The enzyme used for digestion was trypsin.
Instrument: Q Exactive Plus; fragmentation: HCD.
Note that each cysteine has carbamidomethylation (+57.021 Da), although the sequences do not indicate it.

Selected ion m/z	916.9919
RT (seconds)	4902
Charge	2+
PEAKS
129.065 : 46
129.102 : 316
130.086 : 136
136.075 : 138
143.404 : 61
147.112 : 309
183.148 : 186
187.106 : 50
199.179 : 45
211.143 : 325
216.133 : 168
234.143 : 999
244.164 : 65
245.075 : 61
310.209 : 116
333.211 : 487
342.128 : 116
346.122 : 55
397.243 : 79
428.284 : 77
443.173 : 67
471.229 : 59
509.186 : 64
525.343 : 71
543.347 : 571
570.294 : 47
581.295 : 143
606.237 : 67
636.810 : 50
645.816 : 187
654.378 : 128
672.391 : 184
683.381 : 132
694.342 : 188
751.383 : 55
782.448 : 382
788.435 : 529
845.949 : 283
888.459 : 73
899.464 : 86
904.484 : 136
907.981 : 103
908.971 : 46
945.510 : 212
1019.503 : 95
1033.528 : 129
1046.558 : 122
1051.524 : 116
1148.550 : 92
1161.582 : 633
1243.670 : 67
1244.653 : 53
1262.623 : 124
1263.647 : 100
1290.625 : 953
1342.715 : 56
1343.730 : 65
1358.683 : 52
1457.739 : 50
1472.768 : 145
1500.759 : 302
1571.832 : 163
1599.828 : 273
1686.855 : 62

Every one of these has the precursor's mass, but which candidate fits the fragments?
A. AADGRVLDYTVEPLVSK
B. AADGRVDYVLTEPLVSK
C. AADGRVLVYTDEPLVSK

Best fit: C
b and y ions with a match: 18 for A, 17 for B and 23 for C.

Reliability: almost certain, 99%
Fragment assignments: 147.112 (y1); 234.143 (y2); 333.211 (y3); 543.347 (y5); 672.391 (y6); 888.459 (y8); 1051.524 (y9); 788.435 (y14^2+); 845.949 (y15^2+); 471.229 (b5); 570.294 (b6); 683.381 (b7); 782.448 (b8); 945.510 (b9); 1046.558 (b10); 1161.582 (b11); 581.295 (b11^2+); 1290.625 (b12); 645.816 (b12^2+); 694.342 (b13^2+); 1500.759 (b14); 1599.828 (b15); 1686.855 (b16); 129.102 (y1-H2O); 130.086 (y1-NH3); 216.133 (y2-H2O); 428.284 (y4-H2O); 654.378 (y6-H2O); 636.810 (b12-H2O^2+); 1262.623 (a12); 1472.768 (a14); 1571.832 (a15); 907.981 (parent-H2O^2+); 183.148 (int(PL-CO)); 187.106 (int(VS)); 211.143 (int(PL)); 245.075 (int(DE)); 310.209 (int(PLV)); 342.128 (int(DEP)); 346.122 (int(TDE)); 397.243 (int(PLVS)); 443.173 (int(TDEP)); 509.186 (int(YTDE)); 136.075 (immonium Y)